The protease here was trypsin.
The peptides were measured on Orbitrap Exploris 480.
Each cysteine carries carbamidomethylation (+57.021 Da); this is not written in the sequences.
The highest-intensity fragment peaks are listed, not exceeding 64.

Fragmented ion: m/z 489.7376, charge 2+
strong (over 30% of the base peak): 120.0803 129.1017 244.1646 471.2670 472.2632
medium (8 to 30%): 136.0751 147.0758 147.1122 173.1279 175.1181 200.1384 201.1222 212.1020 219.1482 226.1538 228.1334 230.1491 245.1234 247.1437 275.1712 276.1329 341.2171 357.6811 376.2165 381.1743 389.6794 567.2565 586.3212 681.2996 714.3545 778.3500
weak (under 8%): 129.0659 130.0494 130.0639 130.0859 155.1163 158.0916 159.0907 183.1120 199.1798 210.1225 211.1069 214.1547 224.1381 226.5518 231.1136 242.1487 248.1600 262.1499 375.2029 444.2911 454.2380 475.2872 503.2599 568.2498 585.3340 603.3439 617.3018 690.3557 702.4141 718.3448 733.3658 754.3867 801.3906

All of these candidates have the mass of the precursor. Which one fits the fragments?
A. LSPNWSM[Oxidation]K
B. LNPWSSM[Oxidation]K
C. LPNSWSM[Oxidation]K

A fits best.

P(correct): 98%
Labelled peaks:
147.1122 y1
381.1743 y3
567.2565 y4
681.2996 y5
778.3500 y6
389.6794 y6^2
201.1222 b2
129.1017 y1-H2O
130.0859 y1-NH3
230.1491 y2-CH4SO
503.2599 y4-CH4SO
617.3018 y5-CH4SO
714.3545 y6-CH4SO
357.6811 y6-CH4SO^2
183.1120 b2-H2O
173.1279 a2
159.0907 imm(W)